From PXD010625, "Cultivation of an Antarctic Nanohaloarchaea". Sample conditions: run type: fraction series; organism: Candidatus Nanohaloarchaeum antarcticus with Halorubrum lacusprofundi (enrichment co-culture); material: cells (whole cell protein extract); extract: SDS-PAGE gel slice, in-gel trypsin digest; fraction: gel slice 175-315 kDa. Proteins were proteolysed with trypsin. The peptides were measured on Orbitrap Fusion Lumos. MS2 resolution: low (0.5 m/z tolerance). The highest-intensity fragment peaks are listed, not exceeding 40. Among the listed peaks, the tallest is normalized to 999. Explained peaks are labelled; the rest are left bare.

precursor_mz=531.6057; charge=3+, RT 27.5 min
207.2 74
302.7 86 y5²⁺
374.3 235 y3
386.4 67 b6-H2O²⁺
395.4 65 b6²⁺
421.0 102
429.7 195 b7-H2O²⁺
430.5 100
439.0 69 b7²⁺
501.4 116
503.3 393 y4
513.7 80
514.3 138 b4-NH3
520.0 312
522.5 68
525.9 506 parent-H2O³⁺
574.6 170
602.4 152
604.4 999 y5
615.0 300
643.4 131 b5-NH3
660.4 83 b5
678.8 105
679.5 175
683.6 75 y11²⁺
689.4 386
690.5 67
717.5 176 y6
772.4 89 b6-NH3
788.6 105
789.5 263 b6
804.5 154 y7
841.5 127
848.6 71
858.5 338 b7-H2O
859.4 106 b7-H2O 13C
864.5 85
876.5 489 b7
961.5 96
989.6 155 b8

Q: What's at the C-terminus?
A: Arginine (R)

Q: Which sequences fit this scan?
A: QVRFEESLTEAQR [almost certain, 99%]

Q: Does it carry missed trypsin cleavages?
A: The peptide has 1, after R3.

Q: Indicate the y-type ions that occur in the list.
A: y3, y4, y5, y6, y7 and y11.

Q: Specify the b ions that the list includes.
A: b5, b6, b7 and b8.